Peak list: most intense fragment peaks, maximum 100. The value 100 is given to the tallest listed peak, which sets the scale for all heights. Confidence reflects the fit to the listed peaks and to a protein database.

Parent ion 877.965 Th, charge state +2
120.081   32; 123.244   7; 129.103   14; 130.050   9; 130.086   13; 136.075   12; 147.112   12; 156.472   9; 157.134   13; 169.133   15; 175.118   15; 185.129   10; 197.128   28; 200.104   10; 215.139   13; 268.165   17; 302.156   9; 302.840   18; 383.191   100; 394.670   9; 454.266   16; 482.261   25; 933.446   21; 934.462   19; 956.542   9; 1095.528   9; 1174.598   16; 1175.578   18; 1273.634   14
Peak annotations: 175.118 y1 +R | 1174.598 y10 | 197.128 b2 +[Delta:H(2)C(2)]-LG | 268.165 b3 +A | 383.191 b4 +D | 482.261 b5 +V | 169.133 a2 | 454.266 a5 | 157.134 internal AI-CO | 185.129 internal AI | 120.081 immonium F
Peptide: [Delta:H(2)C(2)]-LGADVVGAIPHFEFTR (0.40)
Neutral mass: 1753.915 Da

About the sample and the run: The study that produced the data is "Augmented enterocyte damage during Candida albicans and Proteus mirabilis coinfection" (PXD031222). The study's record names Candida albicans and Proteus mirabilis HI4320. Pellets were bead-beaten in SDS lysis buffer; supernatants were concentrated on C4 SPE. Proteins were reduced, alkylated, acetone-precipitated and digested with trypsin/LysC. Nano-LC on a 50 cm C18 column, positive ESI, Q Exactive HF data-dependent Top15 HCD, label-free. The sample: strain: HI4320; medium: KBM cell culture medium; treatment: none (unconditioned medium); time: 5 h. Digestion: trypsin. Which instrument? Q Exactive HF.